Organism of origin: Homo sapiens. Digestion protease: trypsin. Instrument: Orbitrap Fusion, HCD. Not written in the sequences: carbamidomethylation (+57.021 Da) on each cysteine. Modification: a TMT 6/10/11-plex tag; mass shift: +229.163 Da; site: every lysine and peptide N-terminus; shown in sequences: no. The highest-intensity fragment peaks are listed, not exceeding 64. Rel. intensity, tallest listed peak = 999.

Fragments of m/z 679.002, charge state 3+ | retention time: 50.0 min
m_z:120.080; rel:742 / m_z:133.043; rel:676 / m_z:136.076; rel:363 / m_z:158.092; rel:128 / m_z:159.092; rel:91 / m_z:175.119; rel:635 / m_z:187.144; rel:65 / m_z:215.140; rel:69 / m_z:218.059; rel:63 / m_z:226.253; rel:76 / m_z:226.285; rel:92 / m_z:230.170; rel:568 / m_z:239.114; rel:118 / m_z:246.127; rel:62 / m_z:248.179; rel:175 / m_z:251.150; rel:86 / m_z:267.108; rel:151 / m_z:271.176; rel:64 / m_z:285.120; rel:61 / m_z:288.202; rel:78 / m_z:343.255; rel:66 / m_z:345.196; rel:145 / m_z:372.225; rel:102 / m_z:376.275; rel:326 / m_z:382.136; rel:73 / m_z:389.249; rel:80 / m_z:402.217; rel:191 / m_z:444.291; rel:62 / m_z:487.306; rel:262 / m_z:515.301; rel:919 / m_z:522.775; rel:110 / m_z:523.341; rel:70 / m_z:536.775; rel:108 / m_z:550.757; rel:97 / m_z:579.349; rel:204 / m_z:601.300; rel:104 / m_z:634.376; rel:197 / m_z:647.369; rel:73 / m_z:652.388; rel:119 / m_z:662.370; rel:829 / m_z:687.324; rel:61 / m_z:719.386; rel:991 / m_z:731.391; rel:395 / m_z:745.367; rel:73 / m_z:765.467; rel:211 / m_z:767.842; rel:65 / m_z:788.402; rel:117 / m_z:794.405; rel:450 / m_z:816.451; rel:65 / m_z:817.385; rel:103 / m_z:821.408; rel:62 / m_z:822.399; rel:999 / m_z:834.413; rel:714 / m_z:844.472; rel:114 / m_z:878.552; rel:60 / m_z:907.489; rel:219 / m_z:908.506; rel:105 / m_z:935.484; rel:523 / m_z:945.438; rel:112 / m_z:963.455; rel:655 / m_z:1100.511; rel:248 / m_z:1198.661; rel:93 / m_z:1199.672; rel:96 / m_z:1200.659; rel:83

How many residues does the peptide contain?
Number of residues: 15.

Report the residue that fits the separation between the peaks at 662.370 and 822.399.
It works out to 160.029, which fits cysteine (C) with carbamidomethylation (residue mass 160.031).

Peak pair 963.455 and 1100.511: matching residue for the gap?
Gap of 137.056 observed, consistent with residue mass 137.059 for histidine (H).

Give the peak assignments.
175.119: y1
288.202: y2
389.249: y3
719.386: y6
834.413: y7
963.455: y8
1100.511: y9
550.757: y9++
345.196: b1
402.217: b2
515.301: b3
662.370: b4
822.399: b5
935.484: b6
536.775: b7++
601.300: b8++
687.324: b10++
158.092: y1-NH3
271.176: y2-NH3
372.225: y3-NH3
945.438: y8-H2O
487.306: a3
634.376: a4
794.405: a5
907.489: a6
187.144: IT-CO internal
215.140: IT internal
218.059: GC internal
239.114: HE-CO internal
251.150: LH internal
267.108: HE internal
382.136: HEN[Deamidated] internal
120.080: imm F
133.043: imm C(cam)
230.170: tag ion

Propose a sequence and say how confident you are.
DGLFCLHEN[Deamidated]GCITLR
Match confidence: 98%
Lower-ranked matches: none in contention

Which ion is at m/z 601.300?
At m/z 601.300 the ion is b8++, which denotes the first 8 residues (DGLFCLHE), charge 2+.